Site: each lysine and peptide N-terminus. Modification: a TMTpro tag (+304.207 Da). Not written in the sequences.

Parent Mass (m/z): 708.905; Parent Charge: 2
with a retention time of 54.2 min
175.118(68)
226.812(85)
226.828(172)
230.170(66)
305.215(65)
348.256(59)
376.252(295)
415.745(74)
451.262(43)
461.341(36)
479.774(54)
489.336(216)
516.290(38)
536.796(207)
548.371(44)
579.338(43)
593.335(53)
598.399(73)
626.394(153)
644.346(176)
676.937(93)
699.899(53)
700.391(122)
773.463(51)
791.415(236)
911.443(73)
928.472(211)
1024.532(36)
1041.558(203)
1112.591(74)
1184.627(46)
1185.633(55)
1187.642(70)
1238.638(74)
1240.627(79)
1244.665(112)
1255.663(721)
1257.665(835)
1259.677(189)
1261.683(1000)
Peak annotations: 175.118 -> y(1) +R, 516.290 -> y(5), 644.346 -> y(7) +GA, 791.415 -> y(8) +F, 928.472 -> y(9) +H, 1041.558 -> y(10) +L, 376.252 -> b(1) +A, 489.336 -> b(2) +L, 626.394 -> b(3) +H, 773.463 -> b(4) +F, 415.745 -> b(5) 2+ +G, 451.262 -> b(6) 2+ +A, 479.774 -> b(7) 2+ +G, 536.796 -> b(8) 2+ +N, 593.335 -> b(9) 2+ +I, 911.443 -> y(9)-NH3, 1024.532 -> y(10)-NH3, 348.256 -> a(1), 461.341 -> a(2), 598.399 -> a(3), 699.899 -> p-H2O 2+, 700.391 -> p-NH3 2+, 305.215 -> intact tag
Best candidate: ALHFGAGNIGR [99%]
Calculated mass: 1415.7958 Da
Bond coverage: 10 of 10
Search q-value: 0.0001
Precursor neutral mass: 1415.795 Da

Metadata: Proteins were proteolysed with trypsin. Mass spectrometer: Orbitrap Fusion Lumos.